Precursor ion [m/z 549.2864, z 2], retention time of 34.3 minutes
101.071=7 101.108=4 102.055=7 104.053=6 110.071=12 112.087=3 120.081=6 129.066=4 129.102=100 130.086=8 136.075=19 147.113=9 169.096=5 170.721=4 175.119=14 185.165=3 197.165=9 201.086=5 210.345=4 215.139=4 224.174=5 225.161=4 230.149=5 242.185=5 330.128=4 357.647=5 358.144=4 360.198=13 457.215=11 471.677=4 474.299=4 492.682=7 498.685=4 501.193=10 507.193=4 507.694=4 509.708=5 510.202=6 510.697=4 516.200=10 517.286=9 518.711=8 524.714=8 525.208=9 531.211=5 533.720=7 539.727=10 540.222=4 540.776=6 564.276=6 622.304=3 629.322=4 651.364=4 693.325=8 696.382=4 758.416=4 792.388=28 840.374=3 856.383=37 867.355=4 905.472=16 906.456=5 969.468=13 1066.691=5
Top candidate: KLYELM(+15.99)ER - 99%
PTMs: oxidation on M6
Calculated mass: 1096.5587 Da
Error: -0.4 ppm
Intensity explained: 35%
Protein match: Uridine 5'-monophosphate synthase (AXG93_977s1020, A0A176WBH2)
Organism: Marchantia polymorpha
Order not fixed by the main ion series: L5-E7
Peak assignments: 856.383 [y6], 792.388 [y6-CH4SO], 136.075 [immonium Y], 905.472 [y7-CH4SO], 175.119 [y1], 969.468 [y7], 517.286 [parent-CH4SO²⁺], 693.325 [y5], 102.055 [immonium E], 564.276 [y4], 104.053 [immonium M], 540.776 [parent-NH3²⁺], 224.174 [b2-H2O], 242.185 [b2], 101.108 [a1], 629.322 [y5-CH4SO], 225.161 [b2-NH3], 112.087 [immonium R-NH3]

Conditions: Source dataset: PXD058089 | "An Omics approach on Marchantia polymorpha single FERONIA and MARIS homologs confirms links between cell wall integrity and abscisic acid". Origin (species): Marchantia polymorpha. Protease used: trypsin. Spectra from Q Exactive Plus, fragmentation method HCD.